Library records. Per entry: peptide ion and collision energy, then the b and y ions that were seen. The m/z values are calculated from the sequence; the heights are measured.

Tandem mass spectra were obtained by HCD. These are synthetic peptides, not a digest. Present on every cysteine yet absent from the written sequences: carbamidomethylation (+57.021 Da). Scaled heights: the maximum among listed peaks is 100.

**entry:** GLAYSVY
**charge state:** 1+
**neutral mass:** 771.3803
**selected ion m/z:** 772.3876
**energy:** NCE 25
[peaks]
242.150 | 31 b3; 281.150 | 8 y2;
368.182 | 9 y3; 405.213 | 31 b4;
492.245 | 46 b5; 531.245 | 22 y4;
591.314 | 100 b6; 602.282 | 8 y5
//

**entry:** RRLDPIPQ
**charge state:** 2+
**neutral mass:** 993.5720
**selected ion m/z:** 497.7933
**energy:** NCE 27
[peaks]
147.076 | 8 y1; 244.129 | 98 y2;
271.164 | 27 b4++; 313.210 | 4 b2;
319.690 | 2 b5++; 357.213 | 1 y3;
376.232 | 36 b6++; 424.759 | 5 b7++;
426.294 | 1 b3; 454.266 | 40 y4;
541.320 | 100 b4; 751.457 | 20 b6
//

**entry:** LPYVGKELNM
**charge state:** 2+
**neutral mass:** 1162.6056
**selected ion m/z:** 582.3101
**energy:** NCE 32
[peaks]
150.058 | 18 y1; 211.144 | 34 b2;
264.101 | 18 y2; 374.207 | 19 b3;
377.185 | 4 y3; 394.221 | 3 b7++;
450.763 | 3 b8++; 473.276 | 8 b4;
477.242 | 2 y8++; 506.228 | 3 y4;
525.768 | 100 y9++; 530.297 | 2 b5;
634.323 | 8 y5; 658.392 | 3 b6;
691.344 | 79 y6; 787.435 | 20 b7;
790.413 | 82 y7; 900.519 | 8 b8;
953.476 | 68 y8; 1014.562 | 5 b9;
1050.529 | 19 y9
//

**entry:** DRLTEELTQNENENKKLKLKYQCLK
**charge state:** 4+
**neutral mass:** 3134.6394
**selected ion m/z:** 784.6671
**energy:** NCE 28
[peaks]
147.113 | 16 y1; 260.197 | 5 y2;
272.135 | 5 b2; 372.680 | 8 b6++;
385.219 | 5 b3; 420.228 | 14 y3;
476.768 | 5 y7++; 479.746 | 24 b8++;
486.267 | 5 b4; 548.286 | 8 y4;
597.357 | 5 y9++; 603.013 | 11 y14+++;
615.310 | 22 b5; 665.318 | 8 b11++;
684.042 | 16 y16+++; 686.015 | 5 b17+++;
711.349 | 35 y5; 726.728 | 16 y17+++;
728.713 | 19 b18+++; 744.352 | 100 b6;
760.411 | 35 y18+++; 766.408 | 19 b19+++;
782.474 | 14 y12++; 798.105 | 8 y19+++;
809.106 | 14 b20+++; 839.444 | 24 y6;
846.995 | 8 y13++; 857.436 | 76 b7;
904.017 | 41 y14++; 952.528 | 27 y7;
958.484 | 27 b8; 959.491 | 22 b23+++;
968.538 | 30 y15++; 971.977 | 5 b16++;
1025.559 | 86 y16++; 1028.519 | 5 b17++;
1080.623 | 14 y8; 1086.543 | 11 b9;
1089.589 | 27 y17++; 1140.112 | 24 y18++
//

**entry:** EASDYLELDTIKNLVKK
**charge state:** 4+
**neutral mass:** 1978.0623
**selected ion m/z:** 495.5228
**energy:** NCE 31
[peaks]
147.113 | 54 y1; 201.087 | 9 b2;
275.208 | 52 y2; 288.119 | 2 b3;
315.215 | 3 y8+++; 353.557 | 3 y9+++;
365.253 | 7 y6++; 374.276 | 14 y3;
391.252 | 4 y10+++; 403.146 | 19 b4;
421.795 | 10 y7++; 471.961 | 4 y12+++;
472.319 | 37 y8++; 487.360 | 7 y4;
529.832 | 69 y9++; 566.209 | 24 b5;
586.374 | 83 y10++; 601.403 | 22 y5;
650.895 | 100 y11++; 679.293 | 5 b6;
707.437 | 39 y12++; 729.498 | 28 y6;
788.969 | 10 y13++; 808.336 | 2 b7;
842.582 | 9 y7; 846.483 | 3 y14++;
943.630 | 8 y8
//

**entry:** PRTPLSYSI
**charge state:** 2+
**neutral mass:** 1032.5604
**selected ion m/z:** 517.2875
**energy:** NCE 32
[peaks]
132.102 | 46 y1; 219.134 | 100 y2;
254.161 | 9 b2; 283.176 | 5 b5++;
326.692 | 12 b6++; 355.209 | 8 b3;
382.197 | 4 y3; 408.224 | 5 b7++;
451.740 | 9 b8++; 565.346 | 40 b5;
652.378 | 87 b6; 679.366 | 1 y6;
780.414 | 1 y7; 815.441 | 92 b7;
902.473 | 33 b8; 936.515 | 1 y8
//

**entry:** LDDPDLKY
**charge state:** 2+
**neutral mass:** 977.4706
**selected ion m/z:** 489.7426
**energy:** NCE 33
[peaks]
182.081 | 62 y1; 229.118 | 56 b2;
310.176 | 70 y2; 318.174 | 12 y5++;
344.145 | 28 b3; 375.687 | 2 y6++;
423.260 | 34 y3; 441.198 | 20 b4;
538.287 | 10 y4; 556.225 | 26 b5;
635.340 | 100 y5; 669.309 | 4 b6;
750.367 | 28 y6; 865.394 | 38 y7
//

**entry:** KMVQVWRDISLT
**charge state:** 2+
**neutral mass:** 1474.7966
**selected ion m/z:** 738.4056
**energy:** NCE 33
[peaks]
120.066 | 31 y1; 233.150 | 22 y2;
260.143 | 39 b2; 359.211 | 47 b3;
464.763 | 3 b7++; 487.270 | 8 b4;
522.276 | 86 b8++; 578.818 | 39 b9++;
586.338 | 19 b5; 608.838 | 6 y10++;
622.334 | 100 b10++; 678.876 | 44 b11++;
704.394 | 25 y6; 772.417 | 6 b6;
890.473 | 75 y7; 928.519 | 6 b7;
989.541 | 64 y8; 1043.546 | 17 b8;
1117.600 | 72 y9; 1156.630 | 8 b9;
1216.668 | 92 y10; 1243.662 | 14 b10;
1347.709 | 33 y11
//

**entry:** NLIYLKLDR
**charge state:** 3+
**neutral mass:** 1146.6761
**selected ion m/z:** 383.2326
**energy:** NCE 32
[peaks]
175.119 | 52 y1; 202.119 | 4 y3++;
228.134 | 6 b2; 266.166 | 19 y4++;
290.146 | 30 y2; 322.708 | 34 y5++;
341.218 | 3 b3; 403.230 | 91 y3;
404.240 | 86 y6++; 460.782 | 17 y7++;
517.324 | 1 y8++; 531.325 | 100 y4;
644.409 | 69 y5; 807.472 | 32 y6;
920.556 | 1 y7
//

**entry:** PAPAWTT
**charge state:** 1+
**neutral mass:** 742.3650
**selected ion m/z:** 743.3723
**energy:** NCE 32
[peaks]
169.097 | 83 b2; 221.113 | 8 y2;
266.150 | 27 b3; 337.187 | 75 b4;
407.193 | 22 y3; 478.230 | 3 y4;
523.266 | 30 b5; 575.282 | 100 y5;
624.314 | 13 b6; 646.320 | 13 y6
//

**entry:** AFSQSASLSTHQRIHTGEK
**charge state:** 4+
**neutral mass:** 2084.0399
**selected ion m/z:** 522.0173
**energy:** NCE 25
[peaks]
147.113 | 4 y1; 219.113 | 32 b2;
306.145 | 4 b3; 333.177 | 2 y3;
434.225 | 2 y4; 469.588 | 2 y12+++;
498.599 | 4 y13+++; 522.278 | 51 y14+++;
551.281 | 34 b15+++; 553.297 | 5 y9++;
593.975 | 7 y16+++; 603.821 | 6 y10++;
622.985 | 82 y17+++; 647.337 | 19 y11++;
672.008 | 5 y18+++; 703.879 | 8 y12++;
747.395 | 28 y13++; 782.913 | 20 y14++;
826.429 | 100 y15++
//

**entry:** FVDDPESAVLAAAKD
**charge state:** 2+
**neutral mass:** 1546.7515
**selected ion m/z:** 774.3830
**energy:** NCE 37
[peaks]
247.144 | 100 b2; 262.140 | 72 y2;
333.177 | 41 y3; 362.171 | 39 b3;
404.214 | 42 y4; 475.251 | 57 y5;
477.198 | 22 b4; 536.288 | 15 y11++;
588.335 | 51 y6; 687.404 | 18 y7;
758.441 | 12 y8; 845.473 | 26 y9;
861.362 | 5 b8; 960.431 | 6 b9;
974.515 | 8 y10; 1071.568 | 51 y11;
1186.595 | 5 y12; 1301.622 | 14 y13
//

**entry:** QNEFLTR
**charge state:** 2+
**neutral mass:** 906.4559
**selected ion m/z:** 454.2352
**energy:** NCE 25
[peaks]
175.119 | 20 y1; 243.109 | 10 b2;
268.663 | 2 y4++; 276.167 | 82 y2;
333.184 | 1 y5++; 372.151 | 4 b3;
389.251 | 100 y3; 390.206 | 1 y6++;
536.319 | 72 y4; 665.362 | 51 y5;
779.405 | 20 y6
//

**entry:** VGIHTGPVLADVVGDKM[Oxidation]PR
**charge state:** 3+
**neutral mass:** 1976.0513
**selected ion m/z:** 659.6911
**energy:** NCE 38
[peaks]
157.097 | 7 b2; 175.119 | 32 y1;
272.172 | 28 y2; 274.155 | 6 y4++;
360.179 | 20 y6++; 381.219 | 11 b8++;
407.240 | 25 b4; 409.713 | 28 y7++;
419.207 | 11 y3; 437.761 | 11 b9++;
508.288 | 26 b5; 530.793 | 9 b11++;
547.302 | 56 y4; 552.279 | 6 y10++;
565.309 | 27 b6; 608.821 | 7 y11++;
662.362 | 25 b7; 719.350 | 95 y6;
735.393 | 6 y14++; 761.430 | 100 b8;
785.917 | 6 y15++; 818.419 | 57 y7;
874.515 | 37 b9; 917.487 | 14 y8;
945.552 | 10 b10; 1032.514 | 22 y9;
1060.579 | 78 b11; 1103.551 | 19 y10;
1159.647 | 12 b12; 1216.635 | 6 y11
//